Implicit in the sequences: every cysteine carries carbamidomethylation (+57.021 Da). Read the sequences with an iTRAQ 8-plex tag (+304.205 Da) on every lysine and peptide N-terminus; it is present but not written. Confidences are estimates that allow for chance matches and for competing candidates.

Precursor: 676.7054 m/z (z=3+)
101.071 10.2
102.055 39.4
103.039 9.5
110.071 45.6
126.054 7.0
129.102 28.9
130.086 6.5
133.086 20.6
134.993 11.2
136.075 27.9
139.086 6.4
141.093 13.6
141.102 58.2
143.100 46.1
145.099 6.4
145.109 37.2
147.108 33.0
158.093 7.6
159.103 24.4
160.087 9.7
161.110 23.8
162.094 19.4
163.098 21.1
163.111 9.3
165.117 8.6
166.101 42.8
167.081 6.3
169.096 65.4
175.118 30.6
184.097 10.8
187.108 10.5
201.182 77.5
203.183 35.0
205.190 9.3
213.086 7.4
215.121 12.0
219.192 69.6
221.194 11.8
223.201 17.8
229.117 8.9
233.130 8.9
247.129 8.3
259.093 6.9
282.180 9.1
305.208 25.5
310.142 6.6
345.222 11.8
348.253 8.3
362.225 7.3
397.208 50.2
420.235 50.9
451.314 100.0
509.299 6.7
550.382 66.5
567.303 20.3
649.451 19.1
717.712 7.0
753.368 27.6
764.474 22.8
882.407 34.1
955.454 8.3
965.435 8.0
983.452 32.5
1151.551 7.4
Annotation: 451.314 (y1 +K), 550.382 (y2 +V), 649.451 (y3 +V), 764.474 (y4 +D), 420.235 (b1 +D), 567.303 (b2 +F), 753.368 (b4 +GE), 882.407 (b5 +E), 983.452 (b6 +T), 1151.551 (b8 +PA), 965.435 (b6-H2O), 955.454 (a6), 282.180 (int PAL), 397.208 (int PALD), 102.055 (E immonium), 305.208 (tag ion)
Sequence: DFGEETPALDVVK
Probability: 99%
Close rivals: -
PTMs: only the fixed ones
Share of listed intensity explained: 35%
Bonds covered: 10 of 12
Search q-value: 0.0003
Protein: Small ribosomal subunit protein eS12 (RpS12, P80455)
Protein positions: 120-132
Organism: Drosophila melanogaster

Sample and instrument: organism=Drosophila melanogaster. Experimental condition: material: male reproductive system (testis, accessory gland, ejaculatory duct, ejaculatory bulb); extract: TiO2 phosphopeptide enrichment; mixed conditions: Wolbachia wMel-infected and uninfected males, 3 replicates each. The proteins underwent trypsin digestion. The fragmentation method was HCD, and the measurements were made on Q Exactive HF.